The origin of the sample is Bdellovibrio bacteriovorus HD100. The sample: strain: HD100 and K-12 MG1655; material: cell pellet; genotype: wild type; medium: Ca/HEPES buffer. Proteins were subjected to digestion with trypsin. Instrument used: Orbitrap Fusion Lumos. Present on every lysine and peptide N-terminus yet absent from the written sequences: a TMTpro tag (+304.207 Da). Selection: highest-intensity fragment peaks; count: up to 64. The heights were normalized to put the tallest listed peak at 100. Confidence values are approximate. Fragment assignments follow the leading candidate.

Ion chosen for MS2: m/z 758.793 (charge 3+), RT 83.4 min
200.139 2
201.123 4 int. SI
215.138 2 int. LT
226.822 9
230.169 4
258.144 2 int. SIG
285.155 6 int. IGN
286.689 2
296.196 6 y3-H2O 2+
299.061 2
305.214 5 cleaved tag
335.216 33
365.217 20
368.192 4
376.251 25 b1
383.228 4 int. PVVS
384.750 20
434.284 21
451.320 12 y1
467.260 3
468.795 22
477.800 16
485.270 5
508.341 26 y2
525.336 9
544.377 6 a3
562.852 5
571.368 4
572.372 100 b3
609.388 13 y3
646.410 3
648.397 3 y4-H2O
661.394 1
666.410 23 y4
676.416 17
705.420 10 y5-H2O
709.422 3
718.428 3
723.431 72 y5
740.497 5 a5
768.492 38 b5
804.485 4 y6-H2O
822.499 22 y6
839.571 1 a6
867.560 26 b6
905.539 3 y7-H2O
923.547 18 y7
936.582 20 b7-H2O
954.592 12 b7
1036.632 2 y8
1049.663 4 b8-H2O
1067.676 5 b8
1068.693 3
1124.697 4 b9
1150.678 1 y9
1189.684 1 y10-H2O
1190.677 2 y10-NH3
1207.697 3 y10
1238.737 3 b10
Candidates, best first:
- APVPVVSIGNLTVGGTGK | high, 99%
Mods: only the fixed ones
Chemical formula: C90[13C]14H178N22[15N]4O29
Matched intensity: 70%
Cleavages seen: 15 of 17
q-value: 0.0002
Species: Bdellovibrio bacteriovorus
Order not shown by the fragments: P2-V3, P4-V5